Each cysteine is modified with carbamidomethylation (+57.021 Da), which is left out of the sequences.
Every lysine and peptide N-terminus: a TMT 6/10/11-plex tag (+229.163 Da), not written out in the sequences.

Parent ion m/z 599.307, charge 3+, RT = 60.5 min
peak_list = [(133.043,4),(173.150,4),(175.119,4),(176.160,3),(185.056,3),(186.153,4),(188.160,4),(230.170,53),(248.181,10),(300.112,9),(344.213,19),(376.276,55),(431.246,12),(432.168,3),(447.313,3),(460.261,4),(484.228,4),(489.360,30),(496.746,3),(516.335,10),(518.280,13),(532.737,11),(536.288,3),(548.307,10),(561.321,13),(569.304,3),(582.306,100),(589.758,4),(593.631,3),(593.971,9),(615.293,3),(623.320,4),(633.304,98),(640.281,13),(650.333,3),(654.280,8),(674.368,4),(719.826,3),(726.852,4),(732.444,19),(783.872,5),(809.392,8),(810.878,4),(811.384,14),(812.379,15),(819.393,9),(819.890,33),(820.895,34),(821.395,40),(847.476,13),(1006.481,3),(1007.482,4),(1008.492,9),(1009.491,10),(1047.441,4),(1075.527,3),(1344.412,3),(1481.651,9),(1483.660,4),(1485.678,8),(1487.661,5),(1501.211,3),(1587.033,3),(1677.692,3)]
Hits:
1) NSSDCRDNEIK - 99%
Modifications: only the fixed ones | Molecular formula: C66[13C]8H124N20[15N]2O27S | Bonds covered: 9 of 10 | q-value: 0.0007 | Source protein: PHD finger protein 3 (PHF3, Q92576) | Location: 839-849 | Stretches of unproven order: C5-R6
Matched peaks: 582.306 [y7++], 633.304 [b4], 376.276 [y1], 230.170 [whole tag], 489.360 [y2], 732.444 [y4], 344.213 [b1], 847.476 [y5], 518.280 [b3], 431.246 [b2], 532.737 [b7++], 654.280 [b9++], 1047.441 [b7-NH3], 589.758 [b8++], 726.852 [y10++], 133.043 [imm C(cam)], 593.631 [precursor-NH3+++], 432.168 [internal DCR], 615.293 [b4-H2O]

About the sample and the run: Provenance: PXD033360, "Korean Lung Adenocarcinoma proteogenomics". The sample analysed here came from Homo sapiens. Sample details: material: lung tissue; clinical group: never-smoker lung adenocarcinoma without EGFR or ALK alteration; extract: tryptic peptides, high-pH reversed-phase fraction, global proteome; fraction: 12. Digest: trypsin. Instrument: Q Exactive, HCD.